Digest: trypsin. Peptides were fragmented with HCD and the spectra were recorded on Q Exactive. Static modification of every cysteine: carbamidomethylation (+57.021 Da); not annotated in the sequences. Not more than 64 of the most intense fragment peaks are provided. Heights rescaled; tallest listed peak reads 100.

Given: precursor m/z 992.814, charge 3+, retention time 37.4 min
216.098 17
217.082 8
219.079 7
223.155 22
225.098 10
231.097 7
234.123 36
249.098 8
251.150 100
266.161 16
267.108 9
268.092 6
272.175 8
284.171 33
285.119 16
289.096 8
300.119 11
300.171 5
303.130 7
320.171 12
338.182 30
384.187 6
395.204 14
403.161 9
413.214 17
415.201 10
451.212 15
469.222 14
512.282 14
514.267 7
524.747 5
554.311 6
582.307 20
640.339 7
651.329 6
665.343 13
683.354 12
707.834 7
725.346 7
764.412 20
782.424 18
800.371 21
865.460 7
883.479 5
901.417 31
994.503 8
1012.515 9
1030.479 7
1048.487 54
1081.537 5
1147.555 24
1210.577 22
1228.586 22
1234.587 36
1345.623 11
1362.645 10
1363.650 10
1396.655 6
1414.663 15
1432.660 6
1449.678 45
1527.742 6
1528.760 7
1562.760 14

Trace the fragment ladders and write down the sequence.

Precursor at m/z 992.814 and 3+, hence neutral mass 2975.420 Da.

y ladder, starting at 19.018 for water plus a proton, read from the C-terminus:
y2 284.171: +265.153 = possibly H + K
y3 413.214: +129.043 = E
y4 512.282: +99.068 = V
y5 640.339: +128.057 = Q
y6 800.371: +160.032 = C(+57.02)
y7 901.417: +101.046 = T
y8 1048.487: +147.070 = F
y9 1147.555: +99.068 = V
y10 1234.587: +87.032 = S
y11 1362.645: +128.058 = Q
y12 1449.678: +87.033 = S
y13 1562.760: +113.082 = L/I
Whole peptide (MH+) minus the last y ion: 1413.67 = residues left unassigned

b series from the N-terminal end, starting value H+ (1.007):
b2 251.150: +250.143 = possibly H + L/I
b3 338.182: +87.032 = S
b4 469.222: +131.040 = M
b5 582.307: +113.085 = L/I
b6 683.354: +101.047 = T
b7 782.424: +99.070 = V
b9 1012.515: +230.091 = possibly E + T, or M + V
b11 1228.586: +216.071 = possibly D + T, or E + S
b12 1414.663: +186.077 = W
b13 1527.742: +113.079 = L/I

Result: <gap 250.143>SMLTV<gap 230.091><gap 216.071>WLSQSVFTCQVE<gap 265.153>, incomplete where a mass is shown. Each L may be isoleucine.

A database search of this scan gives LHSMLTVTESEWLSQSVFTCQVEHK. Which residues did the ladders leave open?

Gap 250.143 -> LH (250.143)
Gap 230.091 -> TE (230.090)
Gap 216.071 -> SE (216.075)
Gap 265.153 -> HK (265.154)
Peptide mass: 2975.416 Da (calculated).

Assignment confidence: confident, 99%
Peak assignments: 216.10: int(SQ); 217.08: int(ES); 219.08: int(SM); 223.16: a2; 225.10: int(HS); 231.10: int(TE); 249.10: int(EH-H2O); 251.15: b2; 266.16: y2-H2O; 267.11: int(EH); 272.18: int(WL-CO); 284.17: y2; 285.12: int(SQS-H2O); 289.10: int(CQ); 300.17: int(WL); 303.13: int(SQS); 320.17: b3-H2O; 338.18: b3; 395.20: y3-H2O; 403.16: int(SEW); 413.21: y3; 451.21: y7++; 469.22: b4; 512.28: y4; 524.75: y8++; 554.31: a5; 582.31: b5; 640.34: y5; 665.34: b6-H2O; 683.35: b6; 707.83: b12++; 725.35: y12++; 764.41: b7-H2O; 782.42: b7; 800.37: y6; 865.46: b8-H2O; 901.42: y7; 994.50: b9-H2O; 1012.52: b9; 1030.48: y8-H2O; 1048.49: y8; 1081.54: b10-H2O; 1147.56: y9; 1210.58: b11-H2O; 1228.59: b11; 1234.59: y10; 1345.62: y11-NH3; 1362.65: y11; 1363.65: y23++; 1396.66: b12-H2O; 1414.66: b12; 1432.66: y12-NH3; 1449.68: y12; 1527.74: b13; 1562.76: y13